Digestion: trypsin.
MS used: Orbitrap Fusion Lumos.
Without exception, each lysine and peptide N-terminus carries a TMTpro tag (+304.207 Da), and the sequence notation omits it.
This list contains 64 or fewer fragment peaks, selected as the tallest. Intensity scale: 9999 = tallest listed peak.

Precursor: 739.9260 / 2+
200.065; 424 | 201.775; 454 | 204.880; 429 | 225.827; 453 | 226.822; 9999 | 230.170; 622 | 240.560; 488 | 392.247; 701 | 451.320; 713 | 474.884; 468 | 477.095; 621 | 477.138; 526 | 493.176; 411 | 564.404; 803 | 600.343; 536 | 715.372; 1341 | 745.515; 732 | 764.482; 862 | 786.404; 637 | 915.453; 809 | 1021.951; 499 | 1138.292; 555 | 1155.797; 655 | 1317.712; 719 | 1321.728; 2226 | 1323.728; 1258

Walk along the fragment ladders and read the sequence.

The precursor has m/z 739.9260 and charge 2+, which gives a neutral mass of 1477.837 Da.

The y series is read from the C-terminus and starts from water plus a proton (19.018):
y1 451.320: +432.302 = K(+304.21)
y2 564.404: +113.084 = L/I
y4 764.482: +200.078 = possibly A + E, or C + P
The whole peptide (MH+) lies 714.36 above the last y ion, matching residues not identified by this step

b series, N-terminal residue first, counted from a proton (1.007):
b1 392.247: +391.240 = S with the terminal +304.21
b3 600.343: +208.096 = possibly A + H
b4 715.372: +115.029 = D
b5 786.404: +71.032 = A
b6 915.453: +129.049 = E
From the last b ion to the whole peptide (MH+, less water): 545.38 = possibly K(+304.21) + L/I

Combined: S[gap 208.096]DAELK. These steps give only the mass of each gap. Any L could be I.

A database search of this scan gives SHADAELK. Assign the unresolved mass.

The gap of 208.096 is HA, calculated 208.096.
Whole peptide: calculated 1477.839 Da, measured 1477.837.

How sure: 99%
Ion assignments: y1 (451.320) | y2 (564.404) | y4 (764.482) | b1 (392.247) | b3 (600.343) | b4 (715.372) | b5 (786.404) | b6 (915.453)